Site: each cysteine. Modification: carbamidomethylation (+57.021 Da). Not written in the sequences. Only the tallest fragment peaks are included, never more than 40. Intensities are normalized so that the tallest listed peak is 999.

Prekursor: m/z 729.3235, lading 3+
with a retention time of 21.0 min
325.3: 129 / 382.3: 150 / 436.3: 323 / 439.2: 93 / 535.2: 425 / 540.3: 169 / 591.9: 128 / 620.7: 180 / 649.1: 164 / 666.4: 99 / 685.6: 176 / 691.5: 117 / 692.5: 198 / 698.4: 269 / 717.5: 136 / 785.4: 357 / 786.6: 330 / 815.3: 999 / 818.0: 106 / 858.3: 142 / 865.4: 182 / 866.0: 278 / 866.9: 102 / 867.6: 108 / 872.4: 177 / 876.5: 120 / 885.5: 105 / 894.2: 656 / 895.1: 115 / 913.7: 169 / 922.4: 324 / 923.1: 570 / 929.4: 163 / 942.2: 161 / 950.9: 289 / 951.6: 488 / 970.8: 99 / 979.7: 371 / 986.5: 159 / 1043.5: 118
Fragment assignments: 382.3: b7-18, 436.3: y4, 439.2: b8-18, 535.2: y5, 540.3: b9-18, 591.9: b18-18^2, 691.5: y26^3, 692.5: b21-18^2, 698.4: y6, 785.4: y7, 815.3: y19^2, 858.3: b12, 865.4: y20^2, 872.4: y8, 894.2: y21^2, 922.4: y22^2, 929.4: y9, 950.9: y23^2, 979.7: y24^2, 986.5: y10, 1043.5: y11
Assignment: GGGGGGGGTGSRGGGGGGGGSSYVSSSR
Confidence: near certain, 99%
Calculated monoisotopic mass: 2184.9493 Da | Precursor error: -0.3 ppm | Explained intensity: 62% | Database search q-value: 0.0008 | Source protein: Keratin, type II cytoskeletal 1b (Krt77, Q6IFZ6) | Location: 515-542 | Taxon: Mus musculus

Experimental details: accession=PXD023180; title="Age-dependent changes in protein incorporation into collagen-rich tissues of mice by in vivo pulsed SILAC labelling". Organism(s): Mus musculus. The sample: treatment: pulsed SILAC heavy lysine diet. The proteins underwent trypsin digestion. Spectra were acquired by CID fragmentation. Low-resolution MS/MS; allow 0.5 m/z on fragment masses.